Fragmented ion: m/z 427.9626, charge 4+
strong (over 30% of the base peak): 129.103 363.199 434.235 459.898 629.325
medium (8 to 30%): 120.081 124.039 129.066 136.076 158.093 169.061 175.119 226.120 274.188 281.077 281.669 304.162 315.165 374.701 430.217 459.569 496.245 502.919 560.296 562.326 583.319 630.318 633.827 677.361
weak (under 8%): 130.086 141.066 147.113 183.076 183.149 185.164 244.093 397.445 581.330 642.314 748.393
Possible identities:
- NAEQFKDQADKASTR | 99%
Modified residues: none
Chemical formula: C70H113N23O27
Error: +2.1 ppm
Explained intensity: 39%
Source protein: Myosin-9 (Myh9, Q8VDD5)
Location: 1857-1871
Species: Mus musculus
Annotated peaks: immonium F (120.081), a2+ (158.093), b2-NH3+ (169.061), y1+ (175.119), y5++ (281.669), internal-ADK (315.165), y3+ (363.199), y7++ (374.701), y8-NH3++ (430.217), y4+ (434.235), y9++ (496.245), y10++ (560.296), y5+ (562.326), y11++ (633.827), y6+ (677.361), y7+ (748.393)

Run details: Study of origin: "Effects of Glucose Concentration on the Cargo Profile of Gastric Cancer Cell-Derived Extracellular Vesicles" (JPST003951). Species: Mus musculus. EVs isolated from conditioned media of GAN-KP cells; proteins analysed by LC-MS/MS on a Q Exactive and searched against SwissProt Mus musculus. Experimental condition: strain: GAN-KP gastric cancer cells; material: extracellular vesicles from conditioned medium. Enzymatic digestion was performed using trypsin. Mass spectrometer used: Q Exactive.